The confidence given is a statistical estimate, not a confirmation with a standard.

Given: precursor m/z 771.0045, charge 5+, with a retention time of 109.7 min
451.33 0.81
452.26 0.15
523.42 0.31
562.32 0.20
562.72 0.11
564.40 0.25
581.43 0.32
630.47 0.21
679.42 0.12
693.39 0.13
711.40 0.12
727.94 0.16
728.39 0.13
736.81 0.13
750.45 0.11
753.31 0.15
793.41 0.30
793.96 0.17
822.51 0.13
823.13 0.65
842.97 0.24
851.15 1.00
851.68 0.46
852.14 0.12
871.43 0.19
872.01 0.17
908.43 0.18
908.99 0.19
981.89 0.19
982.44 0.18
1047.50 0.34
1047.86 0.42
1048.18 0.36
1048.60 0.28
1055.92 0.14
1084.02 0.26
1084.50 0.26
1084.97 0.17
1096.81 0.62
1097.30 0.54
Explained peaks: 451.33 y1, 564.40 y2, 693.39 b7(2+) or y3-H2O, 711.40 y3, 793.41 b9(2+) or y11(2+), 822.51 y4-H2O, 823.13 y19(3+), 842.97 b10(2+), 851.15 y12(2+), 871.43 b11(2+), 908.43 y13(2+), 981.89 y14(2+), 1047.86 b23(3+), 1055.92 y15(2+), 1084.50 y16(2+), 1096.81 b24(3+)
Match: [TMTpro]-FISDK[TMTpro]DASIVGFFDDSFSEAHSEFLK[TMTpro] - 90%
Modifications: a TMTpro tag on the N-terminus, a TMTpro tag on K5 and a TMTpro tag on K26 | Error: -1.6 ppm | Share of listed intensity explained: 51% | Protein match: Protein disulfide-isomerase A3 (PDIA3, P30101) | Protein positions: 148-173 | Observed mass: 3849.986 Da | Stretches of unproven order: F1-A7, S8-V10, D15-E23

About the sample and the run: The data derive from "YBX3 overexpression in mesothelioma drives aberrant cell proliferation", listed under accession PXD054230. The material is from Homo sapiens. Recorded for this sample: material: cultured cells; mixed conditions: mesothelioma patient-derived cell lines 7T, 8T, 13T and healthy primary control cells. Peptides were produced with trypsin as the protease. For these measurements the instrument was Orbitrap Fusion Lumos and fragmentation was done by CID. Expect fragment mass errors of up to 0.5 m/z.